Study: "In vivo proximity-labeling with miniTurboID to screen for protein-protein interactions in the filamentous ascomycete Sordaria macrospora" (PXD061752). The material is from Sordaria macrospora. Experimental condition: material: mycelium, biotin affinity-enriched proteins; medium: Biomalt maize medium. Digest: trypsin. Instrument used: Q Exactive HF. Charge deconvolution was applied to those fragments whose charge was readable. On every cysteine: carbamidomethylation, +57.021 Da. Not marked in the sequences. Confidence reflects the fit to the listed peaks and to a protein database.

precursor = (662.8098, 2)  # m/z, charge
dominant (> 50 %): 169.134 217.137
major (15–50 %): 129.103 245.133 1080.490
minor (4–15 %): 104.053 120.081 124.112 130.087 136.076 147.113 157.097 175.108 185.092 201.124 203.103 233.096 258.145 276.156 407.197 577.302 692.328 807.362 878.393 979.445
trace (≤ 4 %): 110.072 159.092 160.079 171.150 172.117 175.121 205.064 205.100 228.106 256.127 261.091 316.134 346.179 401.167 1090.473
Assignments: 147.113 y1; 276.156 y2; 407.197 y3; 577.302 y5; 692.328 y6; 807.362 y7; 878.393 y8; 979.445 y9; 1080.490 y10; 245.133 b2; 346.179 b3; 129.103 y1-H2O; 130.087 y1-NH3; 258.145 y2-H2O; 217.137 a2; 175.108 internal TT-CO; 185.092 internal TT-H2O; 203.103 internal TT; 205.100 internal MT-CO; 233.096 internal MT; 261.091 internal ME; 401.167 internal DDGL; 104.053 imm. M
Peptide call: IMTTADDGLMEK
Confidence: 0.99
PTMs: none
Formula: C54H93N13O21S2
Matched intensity: 68%
Cleavages seen: 9 of 11
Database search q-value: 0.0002
Protein: Methyltransferase (SMACR_02092, A0A8S8ZKD6)
Protein positions: 296-307
Measured neutral mass: 1323.605 Da
Order taken from the database: I1-M2, G8-L9